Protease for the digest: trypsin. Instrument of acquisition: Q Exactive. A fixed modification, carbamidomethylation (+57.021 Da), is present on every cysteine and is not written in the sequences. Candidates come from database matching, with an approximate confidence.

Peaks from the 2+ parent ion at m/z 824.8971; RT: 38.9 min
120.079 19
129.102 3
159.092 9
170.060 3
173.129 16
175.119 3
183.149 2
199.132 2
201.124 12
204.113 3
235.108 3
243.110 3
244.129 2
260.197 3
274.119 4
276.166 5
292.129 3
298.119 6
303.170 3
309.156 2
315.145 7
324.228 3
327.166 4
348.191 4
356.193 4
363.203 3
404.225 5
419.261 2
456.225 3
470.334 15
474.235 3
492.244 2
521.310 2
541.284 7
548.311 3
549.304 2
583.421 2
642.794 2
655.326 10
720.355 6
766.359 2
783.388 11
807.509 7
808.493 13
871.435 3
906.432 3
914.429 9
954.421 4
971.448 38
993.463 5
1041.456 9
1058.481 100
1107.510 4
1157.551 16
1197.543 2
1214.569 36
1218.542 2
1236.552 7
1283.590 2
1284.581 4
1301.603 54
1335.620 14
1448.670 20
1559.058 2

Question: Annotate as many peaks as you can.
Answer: 175.12 [y1 +R], 276.17 [y2 +T], 404.23 [y3 +Q], 541.28 [y4 +H], 655.33 [y5 +N], 783.39 [y6 +Q], 914.43 [y7 +M], 971.45 [y8 +G], 1058.48 [y9 +S], 1157.55 [y10 +V], 1214.57 [y11 +G], 1301.60 [y12 +S], 1448.67 [y13 +F], 201.12 [b2 +SL], 348.19 [b3 +F], 492.24 [b5 +SG], 766.36 [y6-NH3], 954.42 [y8-NH3], 1041.46 [y9-NH3], 1197.54 [y11-NH3], 1283.59 [y12-H2O], 1284.58 [y12-NH3], 642.79 [y12-NH3^2+], 474.24 [b5-H2O], 173.13 [a2], 235.11 [internal-FS], 243.11 [internal-QN], 244.13 [internal-SGV], 274.12 [internal-FSG-H2O], 292.13 [internal-FSG], 120.08 [imm. F]

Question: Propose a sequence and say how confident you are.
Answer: SLFSGVSGMQNHQTR
Estimated confidence: 0.99
Probable second peptide in the scan: WQVENSWGDESGKK (2+, m/z 825.38): 315.15 [b2], 419.26 [y4], 720.36 [y7], 906.43 [y8], 993.46 [y9], 1107.51 [y10], 1236.55 [y11], 1335.62 [y12]